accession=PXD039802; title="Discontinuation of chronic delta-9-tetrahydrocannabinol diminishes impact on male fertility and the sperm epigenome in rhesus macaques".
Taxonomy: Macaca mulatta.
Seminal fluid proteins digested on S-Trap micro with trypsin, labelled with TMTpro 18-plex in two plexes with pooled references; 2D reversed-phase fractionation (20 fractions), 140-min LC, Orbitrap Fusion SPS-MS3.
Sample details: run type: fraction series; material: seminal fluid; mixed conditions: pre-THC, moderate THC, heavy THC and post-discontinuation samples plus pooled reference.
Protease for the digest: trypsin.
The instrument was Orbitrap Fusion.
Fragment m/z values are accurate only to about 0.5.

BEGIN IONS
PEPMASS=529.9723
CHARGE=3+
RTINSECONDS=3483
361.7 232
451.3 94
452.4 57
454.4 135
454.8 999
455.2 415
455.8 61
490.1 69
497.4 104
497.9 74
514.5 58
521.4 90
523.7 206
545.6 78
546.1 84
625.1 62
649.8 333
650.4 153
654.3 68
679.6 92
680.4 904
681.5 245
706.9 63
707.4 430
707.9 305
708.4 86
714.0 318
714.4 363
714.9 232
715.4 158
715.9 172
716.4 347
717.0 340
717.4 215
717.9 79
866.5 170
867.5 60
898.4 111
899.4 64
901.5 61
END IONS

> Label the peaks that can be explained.
361.7: y3^2 +K[TMTpro]DR; 454.8: y5^2 +AD; 680.4: b3 +[TMTpro]-LFD; 866.5: b5 +AD; 649.8: b6^2 +K[TMTpro]; 707.4: b7^2 +D; 681.5: b3 M+1; 867.5: b5 M+1

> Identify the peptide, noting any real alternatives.
[TMTpro]-LFDADK[TMTpro]DR - 0.90